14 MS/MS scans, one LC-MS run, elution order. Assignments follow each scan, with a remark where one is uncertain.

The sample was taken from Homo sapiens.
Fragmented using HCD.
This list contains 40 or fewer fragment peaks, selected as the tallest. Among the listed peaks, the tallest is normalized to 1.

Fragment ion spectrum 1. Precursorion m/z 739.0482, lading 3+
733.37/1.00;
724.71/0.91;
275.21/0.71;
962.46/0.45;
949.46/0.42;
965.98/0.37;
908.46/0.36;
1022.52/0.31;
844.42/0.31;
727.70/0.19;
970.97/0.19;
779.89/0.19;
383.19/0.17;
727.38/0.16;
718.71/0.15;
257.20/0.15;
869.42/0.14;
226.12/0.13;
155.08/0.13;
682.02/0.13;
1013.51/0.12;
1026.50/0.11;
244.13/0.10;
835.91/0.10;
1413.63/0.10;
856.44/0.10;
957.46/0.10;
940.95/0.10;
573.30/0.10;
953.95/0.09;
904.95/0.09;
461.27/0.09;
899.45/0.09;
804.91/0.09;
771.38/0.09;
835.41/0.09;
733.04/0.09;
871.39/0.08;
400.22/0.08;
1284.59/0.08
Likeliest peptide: [+43.0058]-KLDKENALDRAEQAEADKK
Assignment confidence: low
Also possible: [+43.0058]-KLDKENAIDRAEQAEADKK, low
The sequence fits with Ile and with Leu.
Identified fragments (best match): precursor-17(3+) = 733.37 | y2 = 275.21 | b17-17(2+) = 962.46 | y17(2+) = 965.98 | y16(2+) = 908.46 | y18(2+) = 1022.52 | y15(2+) = 844.42 | b17(2+) = 970.97 | y14(2+) = 779.89 | b3-17 = 383.19 | a2 = 257.20 | b15-17(2+) = 869.42 | y18(3+) = 682.02 | y18-18(2+) = 1013.51 | b18-17(2+) = 1026.50 | int(DK) = 244.13 | y15-17(2+) = 835.91 | y17-17(2+) = 957.46 | y10(2+) = 573.30 | b16-17(2+) = 904.95 | y4 = 461.27 | y16-18(2+) = 899.45 | b14-17(2+) = 804.91 | y14-17(2+) = 771.38 | y15-18(2+) = 835.41 | precursor-18(3+) = 733.04 | b3 = 400.22

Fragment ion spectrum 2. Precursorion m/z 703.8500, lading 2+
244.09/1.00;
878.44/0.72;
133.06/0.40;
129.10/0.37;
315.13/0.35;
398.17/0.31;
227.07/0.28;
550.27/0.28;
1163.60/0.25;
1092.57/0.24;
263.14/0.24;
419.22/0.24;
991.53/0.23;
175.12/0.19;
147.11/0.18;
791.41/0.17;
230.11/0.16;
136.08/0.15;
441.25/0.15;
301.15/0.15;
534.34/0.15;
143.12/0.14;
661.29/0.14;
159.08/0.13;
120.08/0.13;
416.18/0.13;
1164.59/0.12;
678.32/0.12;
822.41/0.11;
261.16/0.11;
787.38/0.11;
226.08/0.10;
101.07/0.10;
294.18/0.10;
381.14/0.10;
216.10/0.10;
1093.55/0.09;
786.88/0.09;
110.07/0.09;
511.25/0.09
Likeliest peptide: DQATISLQMGTNK
Assignment confidence: high
Also possible: n/a
Chemical formula: C57H99N17O22S; Protein match: Calponin-1 (CNN1, P51911)
Identified fragments: b2 = 244.09 | y8 = 878.44 | y1-18 = 129.10 | b3 = 315.13 | b4-18 = 398.17 | b2-17 = 227.07 | y5 = 550.27 | y11 = 1163.60 | y10 = 1092.57 | y4 = 419.22 | y9 = 991.53 | y1 = 147.11 | y7 = 791.41 | int(QAT) = 301.15 | y6-17 = 661.29 | int(GT) = 159.08 | b4 = 416.18 | y6 = 678.32 | y2 = 261.16 | b2-18 = 226.08 | imm Q = 101.07 | a2 = 216.10 | b5-18 = 511.25

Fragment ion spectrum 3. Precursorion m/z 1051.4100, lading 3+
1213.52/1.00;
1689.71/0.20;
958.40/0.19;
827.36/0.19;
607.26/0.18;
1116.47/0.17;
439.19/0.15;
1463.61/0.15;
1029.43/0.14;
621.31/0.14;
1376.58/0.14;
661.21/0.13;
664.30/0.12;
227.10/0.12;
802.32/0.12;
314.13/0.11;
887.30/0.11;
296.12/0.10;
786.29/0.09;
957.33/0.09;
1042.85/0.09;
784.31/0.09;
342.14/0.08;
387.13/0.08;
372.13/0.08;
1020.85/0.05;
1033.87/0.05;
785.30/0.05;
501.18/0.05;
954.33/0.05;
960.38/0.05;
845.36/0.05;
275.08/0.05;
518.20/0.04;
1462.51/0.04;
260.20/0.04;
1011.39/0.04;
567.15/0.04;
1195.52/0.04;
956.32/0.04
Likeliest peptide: GQSSPNC[+57.0215]APEC[+57.0215]NC[+57.0215]PESYPSAMYC[+57.0215]DELK isolated at M+1
Assignment confidence: fairly high
Also possible: n/a
Chemical formula: C127H191N35O49S5; Protein match: Lumican (LUM, P51884)
Identified fragments: y10 = 1213.52 | y14 = 1689.71 | y7 = 958.40 | y6 = 827.36 | y10(2+) = 607.26 | y9 = 1116.47 | b5-18 = 439.19 | y12 = 1463.61 | y8 = 1029.43 | y11 = 1376.58 | int(PEC[+57.0215]NC[+57.0215]) = 661.21 | y5 = 664.30 | int(PE) = 227.10 | b8 = 802.32 | int(PES) = 314.13 | int(PES-18) = 296.12 | b8-18 = 784.31 | b4-18 = 342.14 | int(PEC[+57.0215]) = 387.13 | int(PNC[+57.0215]) = 372.13 | int(PEC[+57.0215]N) = 501.18 | y24(3+) = 960.38 | y14(2+) = 845.36 | int(NC[+57.0215]) = 275.08 | b13 = 1462.51 | y2 = 260.20 | b10-17 = 1011.39 | y10-18 = 1195.52

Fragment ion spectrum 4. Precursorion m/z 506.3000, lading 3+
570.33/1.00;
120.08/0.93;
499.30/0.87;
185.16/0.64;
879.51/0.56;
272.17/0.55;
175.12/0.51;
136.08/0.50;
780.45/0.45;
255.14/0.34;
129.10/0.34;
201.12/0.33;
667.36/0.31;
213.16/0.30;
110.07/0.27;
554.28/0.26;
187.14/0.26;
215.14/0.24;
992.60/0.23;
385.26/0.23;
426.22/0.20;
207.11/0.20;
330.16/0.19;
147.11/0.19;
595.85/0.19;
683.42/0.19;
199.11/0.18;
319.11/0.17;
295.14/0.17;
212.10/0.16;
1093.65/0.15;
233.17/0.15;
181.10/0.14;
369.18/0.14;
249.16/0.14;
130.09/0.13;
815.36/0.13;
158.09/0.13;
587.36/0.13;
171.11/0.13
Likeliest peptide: IVNPTIVLLQHNR
Assignment confidence: fairly high
Also possible: n/a
Chemical formula: C68H117N21O18; Protein match: Sorbin and SH3 domain-containing protein 1 (SORBS1, Q9BX66)
Identified fragments: a2 = 185.16 | y7 = 879.51 | y1 = 175.12 | y6 = 780.45 | y5 = 667.36 | b2 = 213.16 | imm H = 110.07 | y4 = 554.28 | y8 = 992.60 | y3 = 426.22 | y10(2+) = 595.85 | y9 = 1093.65 | y1-17 = 158.09

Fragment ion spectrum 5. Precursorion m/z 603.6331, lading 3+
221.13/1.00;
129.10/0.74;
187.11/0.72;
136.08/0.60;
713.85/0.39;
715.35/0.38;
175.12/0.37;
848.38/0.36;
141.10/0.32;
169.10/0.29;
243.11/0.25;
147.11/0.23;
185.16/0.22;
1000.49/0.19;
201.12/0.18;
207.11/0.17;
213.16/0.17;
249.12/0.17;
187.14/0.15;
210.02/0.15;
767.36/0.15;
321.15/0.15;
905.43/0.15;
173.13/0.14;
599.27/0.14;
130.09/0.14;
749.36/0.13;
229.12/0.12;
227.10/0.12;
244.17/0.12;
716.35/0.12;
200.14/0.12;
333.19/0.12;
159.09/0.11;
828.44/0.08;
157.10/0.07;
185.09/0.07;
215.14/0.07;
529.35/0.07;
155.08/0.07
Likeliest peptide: DVPAPSLEGDLGSTHWK
Assignment confidence: fairly high
Also possible: n/a
Chemical formula: C80H121N21O27; Protein match: Synemin (SYNM, O15061)
Identified fragments: y1-18 = 129.10 | a2 = 187.11 | y13(2+) = 713.85 | y6 = 715.35 | y1 = 147.11 | y9 = 1000.49 | int(PSLEGD) = 599.27 | y1-17 = 130.09 | y14(2+) = 749.36 | y2 = 333.19 | imm W = 159.09 | y7 = 828.44

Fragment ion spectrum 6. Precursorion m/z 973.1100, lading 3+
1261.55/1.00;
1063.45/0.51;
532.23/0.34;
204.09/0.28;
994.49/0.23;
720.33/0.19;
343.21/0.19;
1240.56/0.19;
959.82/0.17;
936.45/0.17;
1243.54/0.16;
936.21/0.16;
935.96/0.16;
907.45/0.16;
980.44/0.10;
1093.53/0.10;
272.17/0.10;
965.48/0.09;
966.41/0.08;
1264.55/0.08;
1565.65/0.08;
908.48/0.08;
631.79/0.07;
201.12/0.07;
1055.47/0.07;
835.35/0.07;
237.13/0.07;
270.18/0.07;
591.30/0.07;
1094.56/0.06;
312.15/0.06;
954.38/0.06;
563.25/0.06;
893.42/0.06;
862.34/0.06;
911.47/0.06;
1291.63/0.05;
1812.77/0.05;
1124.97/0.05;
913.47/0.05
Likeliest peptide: TATSGYTQSTIEISSEPTPMDEMSTPR
Assignment confidence: fairly high
Also possible: n/a
Chemical formula: C120H193N31O49S2; Protein match: Microtubule-associated protein 1B (MAP1B, P46821)
Identified fragments: y11 = 1261.55 | y9 = 1063.45 | y9(2+) = 532.23 | y6 = 720.33 | b12 = 1240.56 | y11-18 = 1243.54 | b10-18 = 980.44 | b11-18 = 1093.53 | y2 = 272.17 | y8 = 966.41 | int(IS) = 201.12 | y7 = 835.35 | y5 = 591.30 | b6-18 = 563.25

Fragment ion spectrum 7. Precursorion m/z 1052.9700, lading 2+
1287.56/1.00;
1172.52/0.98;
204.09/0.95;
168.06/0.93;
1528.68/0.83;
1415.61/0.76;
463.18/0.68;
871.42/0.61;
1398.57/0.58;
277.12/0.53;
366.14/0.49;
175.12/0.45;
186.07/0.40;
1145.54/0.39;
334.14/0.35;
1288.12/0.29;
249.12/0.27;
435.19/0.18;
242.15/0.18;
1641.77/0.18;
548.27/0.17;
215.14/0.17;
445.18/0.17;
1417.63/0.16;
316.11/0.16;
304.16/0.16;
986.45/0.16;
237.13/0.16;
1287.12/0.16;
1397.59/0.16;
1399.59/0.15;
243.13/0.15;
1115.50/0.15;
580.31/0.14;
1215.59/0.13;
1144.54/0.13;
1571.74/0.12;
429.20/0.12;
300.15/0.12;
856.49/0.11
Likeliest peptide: FEGEILQDGEDYQYIER isolated at M+1
Assignment confidence: fairly high
Also possible: n/a
Chemical formula: C93H134N22O34; Protein match: Nexilin (NEXN, Q0ZGT2)
Identified fragments: y9 = 1172.52 | y12 = 1528.68 | y11 = 1415.61 | b4 = 463.18 | y6 = 871.42 | y11-17 = 1398.57 | b2 = 277.12 | y1 = 175.12 | b3 = 334.14 | a2 = 249.12 | a4 = 435.19 | int(LQ) = 242.15 | y13 = 1641.77 | int(EI-28) = 215.14 | int(EGE) = 316.11 | y2 = 304.16 | y7 = 986.45 | y11-18 = 1397.59 | int(EI) = 243.13 | y8 = 1115.50 | y4 = 580.31 | int(EGEI) = 429.20 | int(GEI) = 300.15

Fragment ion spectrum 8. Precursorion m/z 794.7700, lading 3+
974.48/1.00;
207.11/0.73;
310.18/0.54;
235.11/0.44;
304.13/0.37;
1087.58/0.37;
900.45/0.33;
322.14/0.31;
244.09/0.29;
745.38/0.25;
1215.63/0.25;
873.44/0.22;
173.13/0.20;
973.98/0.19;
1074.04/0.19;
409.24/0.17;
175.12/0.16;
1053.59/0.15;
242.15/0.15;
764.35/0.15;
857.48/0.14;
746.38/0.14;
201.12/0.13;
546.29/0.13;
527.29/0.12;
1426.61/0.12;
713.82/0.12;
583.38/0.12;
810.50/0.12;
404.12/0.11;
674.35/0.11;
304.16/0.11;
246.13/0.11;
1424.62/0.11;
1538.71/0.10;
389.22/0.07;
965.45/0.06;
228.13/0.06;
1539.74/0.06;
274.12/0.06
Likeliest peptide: LDKIIGAVDQIQLTQAQLEER isolated at M+1
Assignment confidence: fairly high
Also possible: n/a
Chemical formula: C103H177N29O35; Protein match: Caveolae-associated protein 1 (CAVIN1, Q6NZI2)
Identified fragments: y8 = 974.48 | y9 = 1087.58 | y6 = 745.38 | y10 = 1215.63 | y7 = 873.44 | y1 = 175.12 | b10 = 1053.59 | int(IGA) = 242.15 | a2 = 201.12 | y4 = 546.29 | b5 = 583.38 | b8 = 810.50 | y5 = 674.35 | y2 = 304.16 | int(GAV) = 228.13

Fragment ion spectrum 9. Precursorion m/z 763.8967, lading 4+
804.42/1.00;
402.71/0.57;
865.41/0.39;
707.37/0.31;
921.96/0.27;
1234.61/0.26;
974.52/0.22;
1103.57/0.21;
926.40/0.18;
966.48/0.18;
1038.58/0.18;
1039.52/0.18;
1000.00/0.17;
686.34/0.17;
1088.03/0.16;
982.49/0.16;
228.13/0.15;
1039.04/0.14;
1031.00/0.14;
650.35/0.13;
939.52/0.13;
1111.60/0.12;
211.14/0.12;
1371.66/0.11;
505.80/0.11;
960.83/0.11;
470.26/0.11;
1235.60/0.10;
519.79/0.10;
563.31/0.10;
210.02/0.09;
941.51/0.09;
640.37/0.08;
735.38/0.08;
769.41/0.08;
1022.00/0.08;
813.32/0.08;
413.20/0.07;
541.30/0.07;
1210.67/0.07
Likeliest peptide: TAPLSDKVELGVIGDSVHMEGLPGSSTSIR
Assignment confidence: high
Also possible: n/a
Chemical formula: C130H218N36O46S; Protein match: Synemin (SYNM, O15061)
Identified fragments: y8 = 804.42 | y8(2+) = 402.71 | y17(2+) = 865.41 | y7 = 707.37 | y18(2+) = 921.96 | y12 = 1234.61 | y10 = 974.52 | y11 = 1103.57 | y20(2+) = 1000.00 | y13(2+) = 686.34 | y6 = 650.35 | b11 = 1111.60 | int(PL) = 211.14 | y13 = 1371.66 | y28(3+) = 960.83 | b5 = 470.26 | y5 = 563.31 | int(PLSDKV) = 640.37 | int(PLSD) = 413.20 | int(PLSDK) = 541.30 | b12 = 1210.67

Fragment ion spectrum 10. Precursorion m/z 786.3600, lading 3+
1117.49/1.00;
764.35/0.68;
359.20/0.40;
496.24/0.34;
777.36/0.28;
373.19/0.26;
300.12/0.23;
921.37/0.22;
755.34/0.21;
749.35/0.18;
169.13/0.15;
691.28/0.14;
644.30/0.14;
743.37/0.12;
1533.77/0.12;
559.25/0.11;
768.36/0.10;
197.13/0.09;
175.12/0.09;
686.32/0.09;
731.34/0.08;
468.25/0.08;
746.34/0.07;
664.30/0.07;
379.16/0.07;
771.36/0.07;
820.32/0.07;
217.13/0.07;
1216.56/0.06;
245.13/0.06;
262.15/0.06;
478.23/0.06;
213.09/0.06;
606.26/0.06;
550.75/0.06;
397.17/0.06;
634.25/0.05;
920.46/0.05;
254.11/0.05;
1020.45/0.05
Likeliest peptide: [+42.0106]-DGSPVPSSPFQVPVTEGC[+57.0215]DPSR
Assignment confidence: high
Also possible: n/a
Chemical formula: C100H153N27O37S; Protein match: Filamin-A (FLNA, P21333)
Identified fragments: y10 = 1117.49 | y3 = 359.20 | int(PFQ) = 373.19 | int(DPS) = 300.12 | y8 = 921.37 | int(PV-28) = 169.13 | y6 = 691.28 | int(PSSPFQ) = 644.30 | y10(2+) = 559.25 | int(PV) = 197.13 | y1 = 175.12 | int(PVPSS) = 468.25 | y13(2+) = 746.34 | y7 = 820.32 | int(PF-28) = 217.13 | y11 = 1216.56 | int(PF) = 245.13 | y2 = 262.15 | int(DP) = 213.09 | y9 = 1020.45

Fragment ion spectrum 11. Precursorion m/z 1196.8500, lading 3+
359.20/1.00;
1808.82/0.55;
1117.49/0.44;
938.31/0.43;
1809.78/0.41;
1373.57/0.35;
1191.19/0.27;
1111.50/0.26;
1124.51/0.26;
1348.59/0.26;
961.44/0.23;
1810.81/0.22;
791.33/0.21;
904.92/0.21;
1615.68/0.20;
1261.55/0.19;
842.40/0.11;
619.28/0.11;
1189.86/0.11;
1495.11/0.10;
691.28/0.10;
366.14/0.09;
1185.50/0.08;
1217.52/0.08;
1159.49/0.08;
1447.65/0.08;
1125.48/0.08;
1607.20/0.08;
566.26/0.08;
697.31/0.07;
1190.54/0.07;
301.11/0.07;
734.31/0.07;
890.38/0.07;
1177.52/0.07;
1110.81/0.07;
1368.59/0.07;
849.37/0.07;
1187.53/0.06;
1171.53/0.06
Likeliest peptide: SVNEGLNQPTDDSC[+57.0215]FDPYTVSHYAVGDEWER isolated at M+1
Assignment confidence: fairly high
Also possible: n/a
Chemical formula: C154H219N41O57S; Protein match: Fibronectin (FN1, P02751)
Identified fragments: y15 = 1808.82 | y23(2+) = 1373.57 | y9 = 1124.51 | y11 = 1348.59 | y8 = 961.44 | y6 = 791.33 | y15(2+) = 904.92 | y10 = 1261.55 | b8 = 842.40 | y4 = 619.28 | y19(2+) = 1159.49 | y12 = 1447.65 | b7-17 = 697.31 | int(NEG) = 301.11 | y5 = 734.31

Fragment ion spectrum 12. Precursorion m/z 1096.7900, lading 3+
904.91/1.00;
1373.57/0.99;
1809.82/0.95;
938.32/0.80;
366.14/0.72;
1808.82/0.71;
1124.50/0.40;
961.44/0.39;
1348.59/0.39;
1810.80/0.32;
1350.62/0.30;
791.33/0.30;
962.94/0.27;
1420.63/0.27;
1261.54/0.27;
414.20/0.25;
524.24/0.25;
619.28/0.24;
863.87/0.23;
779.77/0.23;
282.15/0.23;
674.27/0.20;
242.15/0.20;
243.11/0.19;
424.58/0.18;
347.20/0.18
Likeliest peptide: EGLNQPTDDSC[+57.0215]FDPYTVSHYAVGDEWER isolated at M+1
Assignment confidence: medium
Also possible: EGLNQ[+0.9840]PTDDSC[+57.0215]FDPYTVSHYAVGDEWER, very low
The extra dalton could be deamidation or an isotope peak.
Protein match: Fibronectin (FN1, P02751)
Identified fragments (best match): y15(2+) = 904.91 | y23(2+) = 1373.57 | y15 iso1 = 1809.82 | y15 = 1808.82 | y9 = 1124.50 | y8 = 961.44 | y11 = 1348.59 | y6 = 791.33 | b4 = 414.20 | b5-18 = 524.24 | y4 = 619.28 | b3-18 = 282.15 | int(NQ) = 243.11

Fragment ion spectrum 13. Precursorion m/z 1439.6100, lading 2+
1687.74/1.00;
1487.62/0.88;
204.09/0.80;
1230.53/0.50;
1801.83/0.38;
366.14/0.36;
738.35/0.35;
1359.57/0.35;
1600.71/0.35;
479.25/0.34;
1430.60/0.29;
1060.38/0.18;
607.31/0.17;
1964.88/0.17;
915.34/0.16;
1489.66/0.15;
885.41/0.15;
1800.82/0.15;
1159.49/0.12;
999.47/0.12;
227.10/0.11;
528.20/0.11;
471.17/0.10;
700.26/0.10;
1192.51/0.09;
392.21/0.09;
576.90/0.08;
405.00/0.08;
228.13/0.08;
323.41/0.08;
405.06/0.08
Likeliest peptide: AGGDSGPEEDYLSLGAEAC[+57.0215]NFMQSSSAK
Assignment confidence: high
Also possible: n/a
Chemical formula: C118H180N32O48S2; Protein match: Synaptopodin-2 (SYNPO2, Q9UMS6)
Identified fragments: y16 = 1687.74 | y14 = 1487.62 | y11 = 1230.53 | y7 = 738.35 | y12 = 1359.57 | y15 = 1600.71 | y5 = 479.25 | y13 = 1430.60 | b11-18 = 1060.38 | y6 = 607.31 | b10 = 915.34 | y8 = 885.41 | y17 = 1800.82 | y10 = 1159.49 | y9 = 999.47 | int(PE) = 227.10 | int(PEED) = 471.17 | y4 = 392.21

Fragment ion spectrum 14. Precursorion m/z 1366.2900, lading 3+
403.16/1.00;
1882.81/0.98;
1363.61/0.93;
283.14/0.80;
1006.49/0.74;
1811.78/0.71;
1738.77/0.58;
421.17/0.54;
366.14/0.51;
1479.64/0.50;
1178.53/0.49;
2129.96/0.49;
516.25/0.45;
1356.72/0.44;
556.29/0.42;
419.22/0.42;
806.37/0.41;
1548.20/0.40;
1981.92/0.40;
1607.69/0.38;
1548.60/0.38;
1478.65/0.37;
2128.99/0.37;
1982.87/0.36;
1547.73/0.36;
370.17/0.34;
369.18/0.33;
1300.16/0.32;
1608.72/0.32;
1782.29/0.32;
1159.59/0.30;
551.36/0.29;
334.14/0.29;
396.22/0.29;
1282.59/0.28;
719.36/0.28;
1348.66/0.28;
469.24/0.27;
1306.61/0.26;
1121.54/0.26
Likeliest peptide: ADFSISPN[+0.9840]AVSAEEDGYTLFVAGFEDGGAGDSLSYHSGQK
Assignment confidence: medium
Also possible: ADFSISPNAVSAEEDGYTLFVAGFEDGGAGDSLSYHSGQK isolated at M+1, very low
The extra dalton could be deamidation or an isotope peak.
Protein match: Microfibril-associated glycoprotein 4 (MFAP4, P55083)
Identified fragments (best match): b4-18 = 403.16 | y19 = 1882.81 | y14 = 1363.61 | y9 = 1006.49 | y18 = 1811.78 | y34(2+) = 1738.77 | b4 = 421.17 | y11 = 1178.53 | b5-18 = 516.25 | y5 = 556.29 | y4 = 419.22 | y7 = 806.37 | y20 = 1981.92 | y16 = 1607.69 | y15 = 1478.65 | y21 = 2128.99 | y35(2+) = 1782.29 | b3 = 334.14 | y6 = 719.36 | y13 = 1306.61 | y10 = 1121.54